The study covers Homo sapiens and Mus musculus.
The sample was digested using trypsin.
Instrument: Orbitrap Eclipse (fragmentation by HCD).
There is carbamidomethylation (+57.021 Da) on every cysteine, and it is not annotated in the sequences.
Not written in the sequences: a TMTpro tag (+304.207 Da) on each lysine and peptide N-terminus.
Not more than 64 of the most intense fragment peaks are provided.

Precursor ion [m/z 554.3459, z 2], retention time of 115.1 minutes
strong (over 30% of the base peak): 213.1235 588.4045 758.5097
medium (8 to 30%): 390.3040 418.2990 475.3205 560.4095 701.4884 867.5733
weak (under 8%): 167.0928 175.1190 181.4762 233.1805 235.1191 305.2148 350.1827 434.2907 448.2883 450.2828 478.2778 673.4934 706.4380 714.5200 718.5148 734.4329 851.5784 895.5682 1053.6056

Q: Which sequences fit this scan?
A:
1. IGLLGHPP [0.99]

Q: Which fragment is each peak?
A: y2 = 213.1235; int. HP = 235.1191; whole tag = 305.2148; y3 = 350.1827; a1 = 390.3040; b1 = 418.2990; b6^2 = 448.2883; b2 = 475.3205; a3 = 560.4095; b3 = 588.4045; a4 = 673.4934; b4 = 701.4884; b5 = 758.5097; a6 = 867.5733; b6 = 895.5682